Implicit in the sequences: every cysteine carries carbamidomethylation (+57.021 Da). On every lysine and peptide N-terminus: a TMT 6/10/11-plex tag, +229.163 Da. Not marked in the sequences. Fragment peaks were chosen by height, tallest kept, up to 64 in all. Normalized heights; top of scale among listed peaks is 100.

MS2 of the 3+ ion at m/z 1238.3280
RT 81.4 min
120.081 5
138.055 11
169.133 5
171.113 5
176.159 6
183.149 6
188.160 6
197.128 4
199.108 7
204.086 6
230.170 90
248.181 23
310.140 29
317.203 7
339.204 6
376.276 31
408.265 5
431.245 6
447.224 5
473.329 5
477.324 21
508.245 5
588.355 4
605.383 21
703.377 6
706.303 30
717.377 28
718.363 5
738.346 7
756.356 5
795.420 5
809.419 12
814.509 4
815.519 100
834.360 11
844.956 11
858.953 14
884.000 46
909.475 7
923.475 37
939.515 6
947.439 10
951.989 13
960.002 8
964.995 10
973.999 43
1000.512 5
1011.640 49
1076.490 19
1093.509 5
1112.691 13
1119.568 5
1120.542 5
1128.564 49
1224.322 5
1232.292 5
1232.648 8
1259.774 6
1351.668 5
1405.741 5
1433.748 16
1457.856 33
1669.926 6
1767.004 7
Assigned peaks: 376.276: y(1), 477.324: y(2), 605.383: y(3), 815.519: y(5), 408.265: y(5)^2, 1011.640: y(7), 1112.691: y(8), 1457.856: y(11), 1669.926: y(13), 1767.004: y(14), 884.000: y(14)^2, 317.203: b(1), 431.245: b(2), 706.303: b(4), 834.360: b(5), 947.439: b(6), 1076.490: b(7), 1433.748: b(8), 717.377: b(8)^2, 809.419: b(10)^2, 858.953: b(11)^2, 923.475: b(12)^2, 973.999: b(13)^2, 1128.564: b(16)^2, 1351.668: b(20)^2, 588.355: y(3)-NH3, 964.995: b(13)-H2O^2, 1119.568: b(16)-H2O^2, 1232.648: precursor-NH3^3, 169.133: int PV-CO, 171.113: int TP-CO, 197.128: int PV, 199.108: int TP, 310.140: int PPD, 339.204: int PIQ, 447.224: int PTFT, 120.081: imm(F), 230.170: intact tag
Proposed peptide: SNCDQLEKPSVETPPDPTFTPVPIQTK
Confidence: very strong
Molecular formula: C156[13C]12H269N36[15N]3O52S; Calculated mass: 3711.9638 Da; Matched intensity: 82%; Backbone bonds with an ion: 19 of 26; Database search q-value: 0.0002; Observed mass: 3711.962 Da

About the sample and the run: Origin (species): Bos taurus. Naturally occurring bovine mastitis was studied by quantifying milk and serum proteome changes in healthy cows, cows with subclinical mastitis and cows with clinical mastitis. Samples from individual cows were TMT sixplex labelled together with a pooled internal standard and analysed by shotgun LC-MS/MS; these runs are the serum sets. Recorded for this sample: material: serum. Cleavage enzyme: trypsin. Which instrument? Q Exactive.